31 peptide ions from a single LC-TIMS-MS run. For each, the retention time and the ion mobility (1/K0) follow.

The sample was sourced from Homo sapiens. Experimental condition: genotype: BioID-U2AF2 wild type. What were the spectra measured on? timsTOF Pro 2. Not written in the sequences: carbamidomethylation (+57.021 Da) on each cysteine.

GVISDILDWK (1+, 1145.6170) RT 87.9 min; 1/K0 = 1.421
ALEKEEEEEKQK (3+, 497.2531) RT 27.7 min; 1/K0 = 0.763
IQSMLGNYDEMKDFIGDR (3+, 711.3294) RT 79.6 min; 1/K0 = 0.931
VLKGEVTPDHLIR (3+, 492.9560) RT 45.6 min; 1/K0 = 0.864
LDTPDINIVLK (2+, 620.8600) RT 77.3 min; 1/K0 = 0.934
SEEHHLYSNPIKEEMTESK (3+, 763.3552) RT 40.7 min; 1/K0 = 0.971
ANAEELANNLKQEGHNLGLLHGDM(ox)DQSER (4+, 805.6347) RT 67.6 min; 1/K0 = 1.043
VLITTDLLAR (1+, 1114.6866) RT 73.2 min; 1/K0 = 1.421
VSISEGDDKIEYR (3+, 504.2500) RT 45.6 min; 1/K0 = 0.818
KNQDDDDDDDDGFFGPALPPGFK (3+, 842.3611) RT 80.2 min; 1/K0 = 1.007
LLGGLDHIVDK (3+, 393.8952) RT 62.1 min; 1/K0 = 0.775
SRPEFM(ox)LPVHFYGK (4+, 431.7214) RT 65.9 min; 1/K0 = 0.811
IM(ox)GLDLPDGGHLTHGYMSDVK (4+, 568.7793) RT 67.0 min; 1/K0 = 0.940
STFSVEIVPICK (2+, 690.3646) RT 75.5 min; 1/K0 = 0.994
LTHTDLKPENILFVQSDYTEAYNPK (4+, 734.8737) RT 74.8 min; 1/K0 = 0.931
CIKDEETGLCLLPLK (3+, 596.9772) RT 72.8 min; 1/K0 = 0.887
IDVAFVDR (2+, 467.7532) RT 58.8 min; 1/K0 = 0.825
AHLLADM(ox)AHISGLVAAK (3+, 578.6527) RT 56.6 min; 1/K0 = 0.956
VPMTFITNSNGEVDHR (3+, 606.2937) RT 56.4 min; 1/K0 = 0.891
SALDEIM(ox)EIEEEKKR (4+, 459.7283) RT 58.3 min; 1/K0 = 0.767
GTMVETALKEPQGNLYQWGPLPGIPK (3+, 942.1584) RT 87.1 min; 1/K0 = 1.020
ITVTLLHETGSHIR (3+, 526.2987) RT 50.6 min; 1/K0 = 0.860
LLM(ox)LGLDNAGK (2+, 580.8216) RT 62.6 min; 1/K0 = 0.945
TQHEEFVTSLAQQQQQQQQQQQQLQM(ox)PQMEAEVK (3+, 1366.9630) RT 62.9 min; 1/K0 = 1.207
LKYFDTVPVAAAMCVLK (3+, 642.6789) RT 86.9 min; 1/K0 = 0.954
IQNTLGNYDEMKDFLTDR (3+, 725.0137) RT 77.1 min; 1/K0 = 0.932
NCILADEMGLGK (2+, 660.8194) RT 66.6 min; 1/K0 = 0.980
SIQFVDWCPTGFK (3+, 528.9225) RT 83.1 min; 1/K0 = 0.812
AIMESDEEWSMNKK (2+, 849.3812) RT 49.2 min; 1/K0 = 1.113
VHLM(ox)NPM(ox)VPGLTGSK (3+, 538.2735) RT 54.6 min; 1/K0 = 0.782
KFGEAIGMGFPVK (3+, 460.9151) RT 64.3 min; 1/K0 = 0.827